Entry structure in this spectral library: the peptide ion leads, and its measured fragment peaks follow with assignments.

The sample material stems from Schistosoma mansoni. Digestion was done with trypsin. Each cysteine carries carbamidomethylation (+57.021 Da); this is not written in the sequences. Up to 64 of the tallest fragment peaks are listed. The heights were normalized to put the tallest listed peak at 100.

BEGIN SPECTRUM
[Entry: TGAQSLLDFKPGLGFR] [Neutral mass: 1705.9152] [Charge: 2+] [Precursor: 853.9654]
peak_mz|rel_int|ion
120.081|14|immonium F
129.102|21|
136.076|12|
147.113|7|
159.076|18|b2
173.129|7|internal SL-CO
175.119|19|y1
198.087|5|internal QS-H2O
199.180|11|internal LL-CO
200.103|9|internal AQ
201.123|10|internal SL
213.159|5|
215.138|5|
216.098|7|internal QS
227.175|13|internal LL
229.118|5|internal LD
230.113|16|b3
233.128|9|
239.114|6|
243.132|7|
247.140|12|
257.124|6|internal GAQ
259.165|5|
261.123|12|
268.165|5|internal PGL
311.171|5|
317.175|8|
341.183|6|
358.172|11|b4
360.191|9|
371.239|5|
379.207|8|y3
399.270|5|
412.220|9|
423.198|5|
426.236|6|
427.193|6|b5-H2O
445.205|6|b5
513.266|5|
540.276|10|b6-H2O
549.318|5|y5
558.290|6|b6
586.339|7|
629.340|13|y6-NH3
646.366|100|y6
675.341|6|
676.333|5|
768.426|18|
774.460|27|y7
788.433|5|
811.442|15|
875.438|10|
921.533|89|y8
925.489|6|
1018.533|5|
1036.556|83|y9
1053.540|5|
1071.601|5|
1124.586|6|
1125.580|9|
1132.615|5|y10-NH3
1149.641|75|y10
1262.725|34|y11
1349.754|44|y12
END SPECTRUM
Confidence in the match: 0.99